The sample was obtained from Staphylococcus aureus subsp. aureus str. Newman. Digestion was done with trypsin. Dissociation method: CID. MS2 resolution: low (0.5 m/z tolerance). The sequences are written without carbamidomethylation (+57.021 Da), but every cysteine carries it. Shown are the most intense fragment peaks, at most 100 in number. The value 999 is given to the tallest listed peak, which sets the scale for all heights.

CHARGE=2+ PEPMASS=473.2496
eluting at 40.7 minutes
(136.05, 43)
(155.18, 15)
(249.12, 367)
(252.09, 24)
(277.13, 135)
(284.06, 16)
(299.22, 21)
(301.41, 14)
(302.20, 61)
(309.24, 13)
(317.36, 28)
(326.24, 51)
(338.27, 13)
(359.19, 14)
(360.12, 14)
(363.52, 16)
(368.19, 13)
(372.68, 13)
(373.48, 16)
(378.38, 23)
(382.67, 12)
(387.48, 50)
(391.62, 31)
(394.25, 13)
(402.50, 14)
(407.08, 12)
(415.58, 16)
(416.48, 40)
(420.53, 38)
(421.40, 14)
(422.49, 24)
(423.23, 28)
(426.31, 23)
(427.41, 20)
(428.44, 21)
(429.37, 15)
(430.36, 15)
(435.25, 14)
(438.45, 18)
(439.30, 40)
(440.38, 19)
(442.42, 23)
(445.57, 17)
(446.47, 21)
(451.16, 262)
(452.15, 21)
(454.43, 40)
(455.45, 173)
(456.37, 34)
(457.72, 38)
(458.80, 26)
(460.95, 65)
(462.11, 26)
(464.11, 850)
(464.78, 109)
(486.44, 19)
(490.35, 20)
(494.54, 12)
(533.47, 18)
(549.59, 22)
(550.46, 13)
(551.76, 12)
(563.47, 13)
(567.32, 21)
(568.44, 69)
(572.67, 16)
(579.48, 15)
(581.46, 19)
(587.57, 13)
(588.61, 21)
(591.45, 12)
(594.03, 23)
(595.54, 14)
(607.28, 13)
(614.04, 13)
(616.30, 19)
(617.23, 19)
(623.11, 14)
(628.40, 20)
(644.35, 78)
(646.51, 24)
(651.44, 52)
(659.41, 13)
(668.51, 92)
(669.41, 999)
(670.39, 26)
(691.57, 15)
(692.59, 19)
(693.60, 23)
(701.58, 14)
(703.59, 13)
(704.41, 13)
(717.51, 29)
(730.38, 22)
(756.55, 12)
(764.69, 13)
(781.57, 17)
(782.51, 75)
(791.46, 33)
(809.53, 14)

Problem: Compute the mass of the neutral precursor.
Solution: First m/z − 1.00728, then × 2: 944.485 Da.

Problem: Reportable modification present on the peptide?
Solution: Yes, as follows: a heavy SILAC label on K7.

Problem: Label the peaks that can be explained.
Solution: 302.20 (y_2); 439.30 (y_3); 568.44 (y_4); 669.41 (y_5); 782.51 (y_6); 277.13 (b_2); 378.38 (b_3); 644.35 (b_5); 791.46 (b_6); 651.44 (y_5-H2O); 249.12 (a_2); 464.11 (prec-H2O++); 670.39 (y_5 isotope)

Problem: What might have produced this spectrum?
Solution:
* YLTEHFK[Label:13C(6)15N(2)] (prob. 99%)

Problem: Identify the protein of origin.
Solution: FMN-dependent NADPH-azoreductase (azo1, Q50H63), residues 22 to 28 (not unique: other genes encoding it, 3).

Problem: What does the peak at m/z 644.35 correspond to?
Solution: Ion: b_5. m/z: 644.35. Corresponds to the first 5 residues (YLTEH), charge 1+.

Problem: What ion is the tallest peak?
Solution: m/z 669.41 is y_5: the last 5 residues (TEHFK), charge 1+.